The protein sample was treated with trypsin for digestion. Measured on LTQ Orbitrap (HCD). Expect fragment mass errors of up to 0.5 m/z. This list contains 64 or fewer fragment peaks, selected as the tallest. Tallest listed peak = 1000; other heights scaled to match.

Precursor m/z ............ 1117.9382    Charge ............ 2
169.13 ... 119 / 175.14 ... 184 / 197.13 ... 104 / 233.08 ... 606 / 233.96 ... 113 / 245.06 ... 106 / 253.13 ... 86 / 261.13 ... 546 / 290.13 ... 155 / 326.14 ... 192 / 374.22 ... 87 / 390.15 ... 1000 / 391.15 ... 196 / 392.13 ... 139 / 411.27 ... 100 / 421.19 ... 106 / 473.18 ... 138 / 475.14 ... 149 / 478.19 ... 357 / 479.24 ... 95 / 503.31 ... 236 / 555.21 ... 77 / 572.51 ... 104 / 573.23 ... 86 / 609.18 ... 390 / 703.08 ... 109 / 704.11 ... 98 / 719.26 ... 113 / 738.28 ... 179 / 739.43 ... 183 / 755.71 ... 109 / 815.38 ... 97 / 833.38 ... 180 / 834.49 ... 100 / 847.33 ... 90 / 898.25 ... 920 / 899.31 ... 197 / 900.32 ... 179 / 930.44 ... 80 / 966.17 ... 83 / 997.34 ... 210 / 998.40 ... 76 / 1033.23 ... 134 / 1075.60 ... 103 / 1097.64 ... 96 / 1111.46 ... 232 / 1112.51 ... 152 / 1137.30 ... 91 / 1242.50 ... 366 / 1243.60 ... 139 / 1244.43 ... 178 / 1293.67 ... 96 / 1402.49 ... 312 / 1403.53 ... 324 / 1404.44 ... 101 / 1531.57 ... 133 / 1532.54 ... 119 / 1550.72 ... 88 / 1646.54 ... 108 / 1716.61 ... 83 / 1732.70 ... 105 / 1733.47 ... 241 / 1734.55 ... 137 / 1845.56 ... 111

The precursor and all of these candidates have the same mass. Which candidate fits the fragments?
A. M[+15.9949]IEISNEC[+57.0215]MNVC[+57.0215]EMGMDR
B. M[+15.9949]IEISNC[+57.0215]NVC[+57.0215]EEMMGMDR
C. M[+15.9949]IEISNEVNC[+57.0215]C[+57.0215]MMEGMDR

A
Matched b and y ions stand at 19 for A, 13 for B and 14 for C.

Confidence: 0.99
Explained peaks:
* 175.14 = y1+
* 233.08 = a2+
* 261.13 = b2+
* 290.13 = y2+
* 390.15 = b3+
* 391.15 = b3+ 13C
* 421.19 = y3+
* 478.19 = y4+
* 479.24 = y4+ 13C
* 503.31 = b4+
* 573.23 = b5-NH3+
* 609.18 = y5+
* 738.28 = y6+
* 815.38 = b7-H2O+
* 833.38 = b7+
* 834.49 = b7+ 13C
* 898.25 = y7+
* 899.31 = y7+ 13C
* 997.34 = y8+
* 998.40 = y8+ 13C
* 1111.46 = y9+
* 1112.51 = y9+ 13C
* 1242.50 = y10+
* 1243.60 = y10+ 13C
* 1402.49 = y11+
* 1403.53 = y11+ 13C
* 1531.57 = y12+
* 1532.54 = y12+ 13C
* 1732.70 = y14+
* 1845.56 = y15+